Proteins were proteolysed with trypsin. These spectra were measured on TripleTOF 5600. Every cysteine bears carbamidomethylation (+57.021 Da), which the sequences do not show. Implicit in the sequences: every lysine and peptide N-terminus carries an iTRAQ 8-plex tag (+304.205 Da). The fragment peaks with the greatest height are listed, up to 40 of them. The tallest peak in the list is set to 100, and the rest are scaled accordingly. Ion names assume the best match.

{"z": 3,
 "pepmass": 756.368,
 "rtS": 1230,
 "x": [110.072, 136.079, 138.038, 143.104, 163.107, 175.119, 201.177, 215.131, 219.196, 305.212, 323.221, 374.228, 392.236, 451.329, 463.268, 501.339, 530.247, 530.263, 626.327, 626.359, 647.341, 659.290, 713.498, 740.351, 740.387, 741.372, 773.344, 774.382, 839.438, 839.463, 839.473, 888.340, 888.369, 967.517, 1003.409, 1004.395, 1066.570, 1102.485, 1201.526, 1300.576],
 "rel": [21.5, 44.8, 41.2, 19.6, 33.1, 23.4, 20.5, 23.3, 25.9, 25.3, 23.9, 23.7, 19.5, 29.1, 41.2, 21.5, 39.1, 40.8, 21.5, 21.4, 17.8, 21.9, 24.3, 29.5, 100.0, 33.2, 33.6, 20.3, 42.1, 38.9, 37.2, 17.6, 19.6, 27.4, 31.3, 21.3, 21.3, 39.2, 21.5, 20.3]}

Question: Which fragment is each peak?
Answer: 175.12 = y1 +R, 530.26 = y4 +PEE, 659.29 = y5 +E, 773.34 = y6 +N, 888.37 = y7 +D, 1003.41 = y8 +D, 1102.49 = y9 +V, 1201.53 = y10 +V, 1300.58 = y11 +V, 740.39 = b4, 839.46 = b5 +V, 967.52 = b6 +Q, 1066.57 = b7 +V, 305.21 = intact tag

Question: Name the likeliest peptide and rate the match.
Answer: SAYNVQVVVDDNEPEER, probability 99%

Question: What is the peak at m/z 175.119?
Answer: Ion: y1. m/z: 175.119. Corresponds to the last residue (R), charge 1+.